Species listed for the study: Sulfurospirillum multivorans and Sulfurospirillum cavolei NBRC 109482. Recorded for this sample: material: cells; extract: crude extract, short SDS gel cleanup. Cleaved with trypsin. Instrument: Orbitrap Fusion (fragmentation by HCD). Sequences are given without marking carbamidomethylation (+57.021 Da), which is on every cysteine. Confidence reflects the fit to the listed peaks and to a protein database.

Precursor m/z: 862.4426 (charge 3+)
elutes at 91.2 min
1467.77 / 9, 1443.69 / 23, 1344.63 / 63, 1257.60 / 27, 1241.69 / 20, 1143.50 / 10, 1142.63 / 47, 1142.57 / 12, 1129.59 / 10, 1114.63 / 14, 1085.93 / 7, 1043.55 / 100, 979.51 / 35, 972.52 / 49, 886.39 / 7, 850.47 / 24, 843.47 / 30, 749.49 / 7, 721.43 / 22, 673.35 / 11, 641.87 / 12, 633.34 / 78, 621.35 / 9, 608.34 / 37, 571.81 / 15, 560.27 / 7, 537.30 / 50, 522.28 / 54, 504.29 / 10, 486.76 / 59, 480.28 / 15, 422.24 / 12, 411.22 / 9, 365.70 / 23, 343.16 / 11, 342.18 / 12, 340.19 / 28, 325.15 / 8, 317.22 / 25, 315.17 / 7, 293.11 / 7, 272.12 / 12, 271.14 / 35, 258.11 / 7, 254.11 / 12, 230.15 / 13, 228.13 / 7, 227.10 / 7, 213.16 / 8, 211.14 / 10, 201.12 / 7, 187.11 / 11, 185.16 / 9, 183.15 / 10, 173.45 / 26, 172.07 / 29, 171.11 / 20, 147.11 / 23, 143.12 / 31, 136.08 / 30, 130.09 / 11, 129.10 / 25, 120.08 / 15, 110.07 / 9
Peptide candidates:
* RAYIEPLEAVVSDYEELAGYGIK [0.99]
Mods: none; Theoretical neutral mass: 2584.3061 Da; Mass error: -0.0 ppm; Matched intensity: 78%; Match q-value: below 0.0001; Protein: P-type Zn(2+) transporter (SMUL_1016, A0AA86E1Y7); Location: 412-434; Order taken from the database: R1-I4, G21-I22
Fragment matches:
m/z 129.10: y1-H2O
m/z 130.09: y1-NH3
m/z 136.08: immonium Y
m/z 143.12: int(AV-CO)
m/z 147.11: y1
m/z 171.11: int(AV)
m/z 183.15: int(PL-CO)
m/z 187.11: int(VS)
m/z 211.14: int(PL)
m/z 227.10: int(EP)
m/z 293.11: int(YE)
m/z 317.22: y3
m/z 340.19: int(IEP)
m/z 365.70: b6++
m/z 411.22: int(PLEA)
m/z 422.24: b7++
m/z 480.28: y4
m/z 486.76: b8++
m/z 504.29: b4
m/z 522.28: b9++
m/z 537.30: y5
m/z 571.81: b10++
m/z 608.34: y6
m/z 621.35: b11++
m/z 633.34: b5
m/z 721.43: y7
m/z 843.47: b7
m/z 850.47: y8
m/z 972.52: b8
m/z 979.51: y9
m/z 1043.55: b9
m/z 1114.63: a10
m/z 1142.57: y10
m/z 1142.63: b10
m/z 1241.69: b11
m/z 1257.60: y11
m/z 1344.63: y12
m/z 1443.69: y13